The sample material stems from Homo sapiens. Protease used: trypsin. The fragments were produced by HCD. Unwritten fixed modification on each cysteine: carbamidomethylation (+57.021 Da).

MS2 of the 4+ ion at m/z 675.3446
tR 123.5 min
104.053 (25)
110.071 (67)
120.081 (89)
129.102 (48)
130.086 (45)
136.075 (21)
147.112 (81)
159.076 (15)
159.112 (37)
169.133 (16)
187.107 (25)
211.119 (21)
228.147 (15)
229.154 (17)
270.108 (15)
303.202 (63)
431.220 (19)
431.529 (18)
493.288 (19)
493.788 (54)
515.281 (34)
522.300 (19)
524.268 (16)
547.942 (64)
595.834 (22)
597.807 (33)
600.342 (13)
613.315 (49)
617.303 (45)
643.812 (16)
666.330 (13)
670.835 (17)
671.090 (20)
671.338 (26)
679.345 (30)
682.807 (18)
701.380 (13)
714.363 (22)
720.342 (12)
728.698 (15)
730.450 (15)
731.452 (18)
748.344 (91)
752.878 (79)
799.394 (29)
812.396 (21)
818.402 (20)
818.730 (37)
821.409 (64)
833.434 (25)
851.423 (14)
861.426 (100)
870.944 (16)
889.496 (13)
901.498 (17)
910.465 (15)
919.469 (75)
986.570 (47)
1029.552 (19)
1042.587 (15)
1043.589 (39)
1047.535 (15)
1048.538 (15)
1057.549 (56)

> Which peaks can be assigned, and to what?
104.053: imm(M); 110.071: imm(H); 120.081: imm(F); 129.102: y1-H2O; 130.086: y1-NH3; 136.075: imm(Y); 147.112: y1; 211.119: b2-NH3; 228.147: b2; 229.154: y2-NH3; 270.108: PDG internal; 303.202: y3; 431.220: b7 2+; 515.281: y5; 547.942: y14 3+; 597.807: b10 2+; 613.315: y16 3+; 617.303: b5; 670.835: precursor-H2O 4+; 671.090: precursor-NH3 4+; 671.338: b11 2+; 679.345: y12 2+; 728.698: b18 3+; 748.344: b6; 752.878: b12 2+; 799.394: b20 3+; 812.396: y14-H2O 2+; 818.402: b21 3+; 818.730: b21 3+ iso1; 821.409: y14 2+; 833.434: a7; 851.423: b22 3+; 861.426: b7; 870.944: y15 2+; 910.465: y16-H2O 2+; 919.469: y16 2+; 1029.552: a9; 1057.549: b9

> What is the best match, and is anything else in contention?
ARPEYMLPVHFYGRVEHTPDGVK
Est. probability: 0.99
Competing matches: n/a

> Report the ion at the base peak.
The peak at m/z 861.426 comes from b7, that is, the first 7 residues (ARPEYML), charge 1+.

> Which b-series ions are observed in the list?
b2, b5, b6, b7, b9, b10, b11, b12, b18, b20, b21 and b22.

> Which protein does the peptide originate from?
Glycogen phosphorylase, brain form (PYGB, P11216), residues 193 to 215.